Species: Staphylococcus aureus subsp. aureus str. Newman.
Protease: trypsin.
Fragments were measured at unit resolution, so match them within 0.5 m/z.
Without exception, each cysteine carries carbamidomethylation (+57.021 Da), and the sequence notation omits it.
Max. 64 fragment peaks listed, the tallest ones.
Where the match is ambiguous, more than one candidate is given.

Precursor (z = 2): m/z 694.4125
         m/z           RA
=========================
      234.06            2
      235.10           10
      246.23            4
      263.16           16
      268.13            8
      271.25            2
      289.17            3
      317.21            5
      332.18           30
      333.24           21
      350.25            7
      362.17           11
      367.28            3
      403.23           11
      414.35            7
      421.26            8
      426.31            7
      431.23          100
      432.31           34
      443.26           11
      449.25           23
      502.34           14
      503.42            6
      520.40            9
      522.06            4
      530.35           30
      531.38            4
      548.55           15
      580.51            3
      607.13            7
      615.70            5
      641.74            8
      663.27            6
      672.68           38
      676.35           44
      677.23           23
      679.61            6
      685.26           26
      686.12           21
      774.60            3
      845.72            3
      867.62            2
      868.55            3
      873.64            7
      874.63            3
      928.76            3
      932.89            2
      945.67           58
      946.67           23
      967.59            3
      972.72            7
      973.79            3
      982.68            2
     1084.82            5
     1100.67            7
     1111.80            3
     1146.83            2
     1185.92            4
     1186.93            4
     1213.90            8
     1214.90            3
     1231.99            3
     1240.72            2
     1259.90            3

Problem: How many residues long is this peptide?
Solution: Residues: 12.

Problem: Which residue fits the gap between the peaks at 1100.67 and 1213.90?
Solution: The residue matching the gap of 113.23 is leucine or isoleucine (L/I), residue mass 113.08.

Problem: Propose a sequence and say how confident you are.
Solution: {"TGKRPYAVVQLR": "99%"}

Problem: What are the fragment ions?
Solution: y(8) (945.67); b(4) (443.26); b(7) (774.60); b(8) (873.64); b(9) (972.72); b(10) (1100.67); b(11) (1213.90); y(2)-NH3 (271.25); y(9)-NH3 (1084.82); b(4)-NH3 (426.31); b(8) isotope (874.63); y(8) isotope (946.67); b(9) isotope (973.79); b(11) isotope (1214.90)